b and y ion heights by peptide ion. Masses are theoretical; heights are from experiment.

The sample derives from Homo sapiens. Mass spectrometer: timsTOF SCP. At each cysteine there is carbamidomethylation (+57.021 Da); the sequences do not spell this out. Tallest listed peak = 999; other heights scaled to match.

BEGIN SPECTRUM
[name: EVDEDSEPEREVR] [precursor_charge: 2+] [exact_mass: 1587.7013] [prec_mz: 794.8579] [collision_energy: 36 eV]
  add_peak(274.187, 999) y2
  add_peak(344.145, 932) b3
  add_peak(559.331, 839) y4
  add_peak(588.215, 453) b5
  add_peak(688.374, 533) y5
  add_peak(785.426, 786) y6
END SPECTRUM

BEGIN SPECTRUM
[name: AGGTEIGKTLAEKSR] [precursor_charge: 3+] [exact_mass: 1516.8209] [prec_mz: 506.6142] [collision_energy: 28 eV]
  add_peak(262.151, 131) y2
  add_peak(295.666, 550) y5(2+)
  add_peak(390.246, 270) y3
  add_peak(402.732, 257) y7(2+)
  add_peak(416.178, 410) b5
  add_peak(466.780, 873) y8(2+)
  add_peak(495.291, 999) y9(2+)
  add_peak(519.289, 510) y4
  add_peak(529.262, 406) b6
  add_peak(551.833, 275) y10(2+)
  add_peak(590.326, 288) y5
  add_peak(616.354, 340) y11(2+)
  add_peak(666.878, 380) y12(2+)
  add_peak(695.388, 559) y13(2+)
  add_peak(703.410, 441) y6
  add_peak(714.378, 153) b8
  add_peak(723.899, 327) y14(2+)
  add_peak(804.457, 257) y7
  add_peak(815.426, 79) b9
  add_peak(928.510, 83) b10
  add_peak(932.552, 310) y8
  add_peak(989.574, 236) y9
  add_peak(1102.658, 39) y10
  add_peak(1128.589, 39) b12
END SPECTRUM

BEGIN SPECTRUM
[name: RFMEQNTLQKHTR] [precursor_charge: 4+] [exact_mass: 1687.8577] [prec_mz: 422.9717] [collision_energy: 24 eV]
  add_peak(304.177, 460) b2
  add_peak(413.226, 607) y3
  add_peak(435.217, 588) b3
  add_peak(442.259, 617) y7(2+)
  add_peak(499.281, 509) y8(2+)
  add_peak(541.320, 490) y4
  add_peak(564.260, 274) b4
  add_peak(627.831, 480) y10(2+)
  add_peak(669.379, 539) y5
  add_peak(692.318, 999) b5
  add_peak(693.351, 450) y11(2+)
  add_peak(782.463, 176) y6
  add_peak(883.511, 225) y7
END SPECTRUM

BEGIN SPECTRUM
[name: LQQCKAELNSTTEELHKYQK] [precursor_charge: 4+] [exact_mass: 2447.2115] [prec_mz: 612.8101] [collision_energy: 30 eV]
  add_peak(242.150, 634) b2
  add_peak(329.671, 791) b5(2+)
  add_peak(352.198, 565) y5(2+)
  add_peak(370.208, 408) b3
  add_peak(408.740, 999) y6(2+)
  add_peak(438.235, 634) y3
  add_peak(473.261, 374) y7(2+)
  add_peak(486.253, 565) b8(2+)
  add_peak(530.239, 330) b4
  add_peak(537.783, 252) y8(2+)
  add_peak(566.330, 513) y4
  add_peak(588.306, 530) y9(2+)
  add_peak(637.314, 122) b11(2+)
  add_peak(638.830, 530) y10(2+)
  add_peak(658.334, 217) b5
  add_peak(682.346, 669) y11(2+)
  add_peak(703.389, 287) y5
  add_peak(729.371, 408) b6
  add_peak(739.368, 469) y12(2+)
  add_peak(752.359, 521) b13(2+)
  add_peak(795.910, 330) y13(2+)
  add_peak(858.414, 634) b7
  add_peak(860.431, 200) y14(2+)
  add_peak(895.950, 374) y15(2+)
  add_peak(945.515, 165) y7
END SPECTRUM

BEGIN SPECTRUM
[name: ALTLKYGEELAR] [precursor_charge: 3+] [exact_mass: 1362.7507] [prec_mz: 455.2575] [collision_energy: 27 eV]
  add_peak(359.240, 999) y3
  add_peak(483.256, 888) y8(2+)
  add_peak(488.283, 721) y4
  add_peak(674.347, 319) y6
  add_peak(837.410, 389) y7
END SPECTRUM

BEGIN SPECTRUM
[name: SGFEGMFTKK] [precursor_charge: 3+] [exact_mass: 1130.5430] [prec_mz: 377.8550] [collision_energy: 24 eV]
  add_peak(376.255, 999) y3
  add_peak(478.193, 257) b5
  add_peak(523.324, 742) y4
  add_peak(654.364, 648) y5
  add_peak(711.386, 540) y6
  add_peak(840.428, 567) y7
END SPECTRUM

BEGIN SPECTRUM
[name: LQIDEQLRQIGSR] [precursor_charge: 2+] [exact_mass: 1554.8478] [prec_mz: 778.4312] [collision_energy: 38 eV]
  add_peak(242.150, 830) b2
  add_peak(262.151, 999) y2
  add_peak(319.172, 999) y3
  add_peak(560.315, 402) y5
  add_peak(599.304, 804) b5
  add_peak(727.362, 298) b6
END SPECTRUM

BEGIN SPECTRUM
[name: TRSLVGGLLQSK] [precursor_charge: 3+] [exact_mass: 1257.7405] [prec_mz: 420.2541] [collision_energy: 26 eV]
  add_peak(234.145, 612) y2
  add_peak(258.156, 459) b2
  add_peak(345.188, 958) b3
  add_peak(362.203, 530) y3
  add_peak(458.272, 999) b4
  add_peak(475.287, 540) y4
  add_peak(557.341, 754) b5
  add_peak(588.372, 510) y5
  add_peak(645.393, 550) y6
  add_peak(671.383, 601) b7
  add_peak(702.414, 550) y7
  add_peak(784.468, 204) b8
END SPECTRUM

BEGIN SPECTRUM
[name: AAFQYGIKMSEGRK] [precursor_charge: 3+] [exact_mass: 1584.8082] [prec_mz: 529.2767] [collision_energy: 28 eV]
  add_peak(290.150, 58) b3
  add_peak(354.179, 419) y6(2+)
  add_peak(360.235, 767) y3
  add_peak(418.208, 477) b4
  add_peak(418.226, 490) y7(2+)
  add_peak(474.768, 174) y8(2+)
  add_peak(489.278, 64) y4
  add_peak(503.279, 567) y9(2+)
  add_peak(576.310, 503) y5
  add_peak(581.272, 226) b5
  add_peak(584.811, 999) y10(2+)
  add_peak(638.293, 567) b6
  add_peak(648.840, 425) y11(2+)
  add_peak(707.350, 406) y6
  add_peak(720.359, 522) b13(2+)
  add_peak(722.374, 921) y12(2+)
  add_peak(751.377, 342) b7
  add_peak(757.893, 664) y13(2+)
  add_peak(835.445, 342) y7
  add_peak(879.472, 425) b8
  add_peak(948.530, 142) y8
  add_peak(1005.551, 213) y9
  add_peak(1168.614, 342) y10
END SPECTRUM

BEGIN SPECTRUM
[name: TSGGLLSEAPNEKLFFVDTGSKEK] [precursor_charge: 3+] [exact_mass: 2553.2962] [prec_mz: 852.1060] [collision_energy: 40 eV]
  add_peak(246.108, 343) b3
  add_peak(276.155, 510) y2
  add_peak(303.130, 759) b4
  add_peak(416.214, 884) b5
  add_peak(491.282, 395) y4
  add_peak(505.761, 759) y9(2+)
  add_peak(529.298, 697) b6
  add_peak(548.304, 759) y5
  add_peak(579.295, 677) y10(2+)
  add_peak(635.838, 999) y11(2+)
  add_peak(649.352, 697) y6
  add_peak(699.367, 635) b14(2+)
  add_peak(745.373, 375) b8
  add_peak(764.378, 905) y7
  add_peak(764.406, 697) y13(2+)
  add_peak(772.901, 416) b15(2+)
  add_peak(816.410, 510) b9
  add_peak(846.436, 999) b16(2+)
  add_peak(863.447, 239) y8
  add_peak(869.954, 531) y15(2+)
  add_peak(905.473, 281) y16(2+)
  add_peak(969.994, 239) y17(2+)
  add_peak(1010.515, 531) y9
  add_peak(1013.510, 677) y18(2+)
  add_peak(1070.052, 843) y19(2+)
  add_peak(1126.594, 312) y20(2+)
  add_peak(1157.584, 697) y10
  add_peak(1270.668, 94) y11
END SPECTRUM

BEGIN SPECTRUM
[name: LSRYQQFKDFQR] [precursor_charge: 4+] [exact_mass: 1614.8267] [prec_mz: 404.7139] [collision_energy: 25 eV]
  add_peak(303.178, 309) y2
  add_peak(347.188, 264) y5(2+)
  add_peak(450.246, 999) y3
  add_peak(565.273, 595) y4
  add_peak(648.346, 309) b5
  add_peak(693.368, 415) y5
  add_peak(840.436, 354) y6
  add_peak(968.495, 399) y7
END SPECTRUM